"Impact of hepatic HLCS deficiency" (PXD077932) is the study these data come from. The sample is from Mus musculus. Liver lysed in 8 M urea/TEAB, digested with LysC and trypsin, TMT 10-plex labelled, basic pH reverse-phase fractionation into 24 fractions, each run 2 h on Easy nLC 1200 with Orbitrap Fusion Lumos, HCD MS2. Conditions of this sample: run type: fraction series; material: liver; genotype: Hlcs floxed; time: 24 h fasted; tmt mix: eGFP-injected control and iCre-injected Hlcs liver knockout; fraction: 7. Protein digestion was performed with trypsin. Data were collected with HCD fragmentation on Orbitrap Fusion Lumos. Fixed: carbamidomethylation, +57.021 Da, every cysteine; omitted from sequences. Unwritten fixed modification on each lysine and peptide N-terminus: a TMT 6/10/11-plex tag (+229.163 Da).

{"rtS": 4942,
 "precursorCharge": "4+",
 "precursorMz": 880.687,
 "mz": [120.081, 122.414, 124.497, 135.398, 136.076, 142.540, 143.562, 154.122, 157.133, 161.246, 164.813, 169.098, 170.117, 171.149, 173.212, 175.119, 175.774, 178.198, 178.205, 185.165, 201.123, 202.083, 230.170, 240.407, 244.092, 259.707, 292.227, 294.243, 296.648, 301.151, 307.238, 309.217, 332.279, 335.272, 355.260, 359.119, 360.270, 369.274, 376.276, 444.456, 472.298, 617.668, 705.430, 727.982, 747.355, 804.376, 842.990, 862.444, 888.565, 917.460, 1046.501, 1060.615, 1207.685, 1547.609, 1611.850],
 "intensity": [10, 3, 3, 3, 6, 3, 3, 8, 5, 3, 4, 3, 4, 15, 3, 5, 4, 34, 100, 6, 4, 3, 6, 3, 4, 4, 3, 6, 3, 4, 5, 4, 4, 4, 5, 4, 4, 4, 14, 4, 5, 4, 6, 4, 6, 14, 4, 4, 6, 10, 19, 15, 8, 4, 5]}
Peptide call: ELCDGLELENEDVYMATTFGDFIQLLVR
Est. probability: 90%
Modified residues: only the fixed ones; Elemental formula: C153[13C]4H244N35[15N]O51S2; Monoisotopic mass: 3518.7152 Da; Cleavages seen: 10 of 27; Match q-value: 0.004; Protein's organism: Mus musculus; Observed mass: 3518.719 Da; Order not fixed by the main ion series: E1-L2, C3-D4, L8-Y14, M15-T18, G20-D21, F22-V27
Peak annotations: {"b7": 1046.501, "y9": 1060.615, "b5": 804.376, "b6": 917.460, "immonium F": 120.081, "y10": 1207.685, "b4": 747.355, "y7": 888.565, "immonium Y": 136.076, "cleaved tag": 230.170, "y1": 175.119, "b2": 472.298, "y14": 1611.850, "NED internal": 359.119}